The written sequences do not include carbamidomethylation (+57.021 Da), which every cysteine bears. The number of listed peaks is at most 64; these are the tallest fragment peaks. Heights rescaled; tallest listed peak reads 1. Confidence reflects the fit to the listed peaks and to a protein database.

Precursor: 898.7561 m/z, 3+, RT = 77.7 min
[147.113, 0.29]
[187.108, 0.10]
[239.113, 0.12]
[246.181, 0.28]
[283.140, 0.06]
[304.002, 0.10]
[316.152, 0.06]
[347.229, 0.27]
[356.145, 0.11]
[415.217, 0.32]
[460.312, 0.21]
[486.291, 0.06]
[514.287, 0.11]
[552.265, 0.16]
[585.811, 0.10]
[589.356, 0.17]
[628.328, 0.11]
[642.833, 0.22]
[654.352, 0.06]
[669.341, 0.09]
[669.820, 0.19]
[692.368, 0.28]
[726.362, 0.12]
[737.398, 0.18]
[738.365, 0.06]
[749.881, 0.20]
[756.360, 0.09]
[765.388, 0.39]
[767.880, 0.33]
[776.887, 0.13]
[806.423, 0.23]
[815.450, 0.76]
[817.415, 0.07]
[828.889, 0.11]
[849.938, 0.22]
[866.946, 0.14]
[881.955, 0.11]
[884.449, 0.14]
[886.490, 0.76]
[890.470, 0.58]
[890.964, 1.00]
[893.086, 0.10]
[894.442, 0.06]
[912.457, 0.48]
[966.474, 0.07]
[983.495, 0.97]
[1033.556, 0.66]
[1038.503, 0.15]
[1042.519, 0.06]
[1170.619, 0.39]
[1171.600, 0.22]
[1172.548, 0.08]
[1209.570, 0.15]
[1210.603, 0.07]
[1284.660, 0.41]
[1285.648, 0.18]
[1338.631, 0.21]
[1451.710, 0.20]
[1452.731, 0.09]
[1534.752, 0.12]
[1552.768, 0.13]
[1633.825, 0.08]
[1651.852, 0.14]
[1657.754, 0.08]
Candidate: HTSPVFSPANPDSSVEDCLAHLGEK - very likely
Modified residues: only the fixed ones | Molecular formula: C115H176N32O41S | Precursor mass error: +2.7 ppm | Bond coverage: 7 of 24 | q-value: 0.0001 | Order taken from the database: H1-T2, S3-F6, P8-N10, P11-E16, D17-L19, A20-E24
Ion assignments:
[147.113, 0.29] <y1>
[187.108, 0.10] <unassigned>
[239.113, 0.12] <b2>
[246.181, 0.28] <unassigned>
[283.140, 0.06] <unassigned>
[304.002, 0.10] <unassigned>
[316.152, 0.06] <y3-NH3>
[347.229, 0.27] <unassigned>
[356.145, 0.11] <unassigned>
[415.217, 0.32] <unassigned>
[460.312, 0.21] <unassigned>
[486.291, 0.06] <unassigned>
[514.287, 0.11] <unassigned>
[552.265, 0.16] <unassigned>
[585.811, 0.10] <unassigned>
[589.356, 0.17] <unassigned>
[628.328, 0.11] <unassigned>
[642.833, 0.22] <unassigned>
[654.352, 0.06] <y6>
[669.341, 0.09] <b6>
[669.820, 0.19] <unassigned>
[692.368, 0.28] <unassigned>
[726.362, 0.12] <unassigned>
[737.398, 0.18] <unassigned>
[738.365, 0.06] <b7-H2O>
[749.881, 0.20] <unassigned>
[756.360, 0.09] <b7>
[765.388, 0.39] <unassigned>
[767.880, 0.33] <unassigned>
[776.887, 0.13] <unassigned>
[806.423, 0.23] <unassigned>
[815.450, 0.76] <unassigned>
[817.415, 0.07] <unassigned>
[828.889, 0.11] <y15²⁺>
[849.938, 0.22] <unassigned>
[866.946, 0.14] <unassigned>
[881.955, 0.11] <unassigned>
[884.449, 0.14] <unassigned>
[886.490, 0.76] <unassigned>
[890.470, 0.58] <unassigned>
[890.964, 1.00] <unassigned>
[893.086, 0.10] <precursor-NH3³⁺>
[894.442, 0.06] <unassigned>
[912.457, 0.48] <unassigned>
[966.474, 0.07] <unassigned>
[983.495, 0.97] <unassigned>
[1033.556, 0.66] <unassigned>
[1038.503, 0.15] <b10>
[1042.519, 0.06] <y9>
[1170.619, 0.39] <unassigned>
[1171.600, 0.22] <unassigned>
[1172.548, 0.08] <b22-H2O²⁺>
[1209.570, 0.15] <unassigned>
[1210.603, 0.07] <unassigned>
[1284.660, 0.41] <unassigned>
[1285.648, 0.18] <unassigned>
[1338.631, 0.21] <unassigned>
[1451.710, 0.20] <unassigned>
[1452.731, 0.09] <unassigned>
[1534.752, 0.12] <unassigned>
[1552.768, 0.13] <unassigned>
[1633.825, 0.08] <unassigned>
[1651.852, 0.14] <unassigned>
[1657.754, 0.08] <unassigned>
Probably mixed in: VSLDVNHFAPEELTVK [z=2] - 187.108 b2 | 246.181 y2 | 347.229 y3 | 415.217 b4 | 460.312 y4 | 514.287 b5 | 589.356 y5 | 628.328 b6 | 765.388 b7 | 815.450 y7 | 886.490 y8 | 912.457 b8 | 983.495 b9 | 1033.556 y9 | 1170.619 y10 | 1284.660 y11 | 1338.631 b12 | 1451.710 b13 | 1552.768 b14

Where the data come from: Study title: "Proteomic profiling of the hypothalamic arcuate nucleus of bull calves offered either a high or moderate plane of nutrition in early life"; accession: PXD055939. The sample is from Bos taurus. Sample conditions: material: hypothalamic arcuate nucleus. The proteins underwent trypsin digestion. How were the spectra acquired? On Q Exactive HF, using HCD.